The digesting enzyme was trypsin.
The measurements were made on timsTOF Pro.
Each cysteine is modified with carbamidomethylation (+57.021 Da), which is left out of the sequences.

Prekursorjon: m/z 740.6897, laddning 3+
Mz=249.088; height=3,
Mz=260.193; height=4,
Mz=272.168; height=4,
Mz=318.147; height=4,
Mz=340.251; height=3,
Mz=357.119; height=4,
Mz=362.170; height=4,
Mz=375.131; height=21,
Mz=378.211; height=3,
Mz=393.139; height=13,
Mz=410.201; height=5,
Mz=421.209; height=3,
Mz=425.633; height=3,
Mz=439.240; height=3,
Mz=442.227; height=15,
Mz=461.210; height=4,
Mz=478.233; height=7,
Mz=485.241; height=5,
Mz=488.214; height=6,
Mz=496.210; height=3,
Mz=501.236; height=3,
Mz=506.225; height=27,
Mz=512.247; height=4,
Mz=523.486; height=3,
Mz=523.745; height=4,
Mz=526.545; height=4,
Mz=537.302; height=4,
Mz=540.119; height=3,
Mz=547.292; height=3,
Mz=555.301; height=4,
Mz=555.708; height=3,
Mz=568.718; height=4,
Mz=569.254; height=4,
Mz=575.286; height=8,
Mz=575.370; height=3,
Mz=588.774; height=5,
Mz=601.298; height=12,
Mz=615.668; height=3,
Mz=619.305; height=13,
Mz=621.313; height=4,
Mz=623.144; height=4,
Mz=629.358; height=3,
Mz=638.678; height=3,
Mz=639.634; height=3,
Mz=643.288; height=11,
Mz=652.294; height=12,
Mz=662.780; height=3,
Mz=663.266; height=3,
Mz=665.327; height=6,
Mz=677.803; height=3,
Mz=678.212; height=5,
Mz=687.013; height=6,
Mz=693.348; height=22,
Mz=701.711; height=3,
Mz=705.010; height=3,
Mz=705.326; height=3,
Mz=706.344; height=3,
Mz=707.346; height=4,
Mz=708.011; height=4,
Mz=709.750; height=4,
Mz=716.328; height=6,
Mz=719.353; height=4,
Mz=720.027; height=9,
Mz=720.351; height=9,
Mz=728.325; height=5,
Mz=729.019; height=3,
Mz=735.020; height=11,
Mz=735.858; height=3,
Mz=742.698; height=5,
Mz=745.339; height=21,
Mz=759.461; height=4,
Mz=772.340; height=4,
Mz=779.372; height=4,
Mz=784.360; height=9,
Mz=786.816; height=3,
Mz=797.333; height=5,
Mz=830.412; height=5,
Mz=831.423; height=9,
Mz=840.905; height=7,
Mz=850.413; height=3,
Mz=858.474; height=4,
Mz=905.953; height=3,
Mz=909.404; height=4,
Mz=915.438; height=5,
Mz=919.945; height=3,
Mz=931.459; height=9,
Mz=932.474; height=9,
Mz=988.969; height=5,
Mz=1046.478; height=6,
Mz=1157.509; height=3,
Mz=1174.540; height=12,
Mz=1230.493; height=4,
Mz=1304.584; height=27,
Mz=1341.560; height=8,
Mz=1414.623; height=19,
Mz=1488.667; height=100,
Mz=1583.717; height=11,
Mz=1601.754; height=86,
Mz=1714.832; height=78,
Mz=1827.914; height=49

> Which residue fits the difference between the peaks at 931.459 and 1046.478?
A difference of 115.019 is observed; it matches aspartate (D), residue mass 115.027.

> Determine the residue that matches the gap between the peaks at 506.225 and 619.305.
gap=113.080; residue=leucine or isoleucine (L/I); residue mass=113.084

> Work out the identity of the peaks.
260.193 y2
693.348 y7
830.412 y8
931.459 y9
1046.478 y10
523.745 y10++
1174.540 y11
652.294 y12++
716.328 y13++
1488.667 y14
1601.754 y15
1714.832 y16
1827.914 y17
393.139 b4
506.225 b5
619.305 b6
1157.509 y11-NH3
643.288 y12-H2O++
1414.623 y13-NH3
1583.717 y15-H2O
905.953 y17-NH3++
375.131 b4-H2O
442.227 b5-CH4SO
488.214 b5-H2O
601.298 b6-H2O
784.360 b15-NH3++
478.233 a5
719.353 precursor-CH4SO+++
735.020 precursor-NH3+++
249.088 TM[+15.9949] internal
362.170 TM[+15.9949]I internal

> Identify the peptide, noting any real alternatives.
GSTM[+15.9949]IILGQEQDTHGGGFDLK (near certain)

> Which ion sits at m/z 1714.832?
m/z 1714.832: y16, the last 16 residues (ILGQEQDTHGGGFDLK), charge 1+.

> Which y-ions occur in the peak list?
y2, y7, y8, y9, y10, y11, y12, y13, y14, y15, y16 and y17.

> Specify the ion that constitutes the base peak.
m/z: 1488.667 | Ion: y14 | Description: the last 14 residues (GQEQDTHGGGFDLK), charge 1+

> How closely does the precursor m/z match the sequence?
Using the theoretical m/z of 740.6916, one obtains an error of -2.5 ppm.